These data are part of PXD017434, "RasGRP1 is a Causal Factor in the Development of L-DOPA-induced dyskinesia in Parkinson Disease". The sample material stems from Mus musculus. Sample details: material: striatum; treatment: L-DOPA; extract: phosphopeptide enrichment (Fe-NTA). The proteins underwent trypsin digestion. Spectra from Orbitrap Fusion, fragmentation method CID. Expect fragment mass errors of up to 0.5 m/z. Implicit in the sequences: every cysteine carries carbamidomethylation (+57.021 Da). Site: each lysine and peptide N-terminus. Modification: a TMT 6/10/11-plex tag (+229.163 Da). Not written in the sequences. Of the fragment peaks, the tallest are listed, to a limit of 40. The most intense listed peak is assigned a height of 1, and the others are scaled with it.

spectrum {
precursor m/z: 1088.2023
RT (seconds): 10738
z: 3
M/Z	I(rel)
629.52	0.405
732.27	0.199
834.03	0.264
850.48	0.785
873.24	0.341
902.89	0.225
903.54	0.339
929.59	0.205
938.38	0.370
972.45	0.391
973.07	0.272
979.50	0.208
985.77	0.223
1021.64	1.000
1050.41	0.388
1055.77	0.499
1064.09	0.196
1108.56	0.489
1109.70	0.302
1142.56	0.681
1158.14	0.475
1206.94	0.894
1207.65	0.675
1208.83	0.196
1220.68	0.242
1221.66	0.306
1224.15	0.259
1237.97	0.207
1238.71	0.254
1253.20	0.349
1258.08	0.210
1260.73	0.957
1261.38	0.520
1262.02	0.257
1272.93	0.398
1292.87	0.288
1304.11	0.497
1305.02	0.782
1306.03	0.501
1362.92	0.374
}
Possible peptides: {"EHSNEHVT[Phospho]ESVADLLALEEPVDYK": "35%", "EHS[Phospho]NEHVTESVADLLALEEPVDYK": "25%", "EHSNEHVTES[Phospho]VADLLALEEPVDYK": "25%"}
Measured neutral mass: 3261.585 Da
Annotated peaks (best match): y5+ 850.48; b13++ 873.24; y14++ or b22-H2O+++ 902.89; b14++ 929.59; b16-H3PO4++ 972.45; y6+ 979.50; b15++ 985.77; b16++ 1021.64; precursor-H3PO4+++ 1055.77; y7+ 1108.56; y7+ M+1 1109.70; b18++ 1142.56; b19-H3PO4++ 1158.14; b19++ or b20-H3PO4++ 1206.94; y8+ 1221.66; y9+ 1292.87; b21++ 1305.02; b22++ 1362.92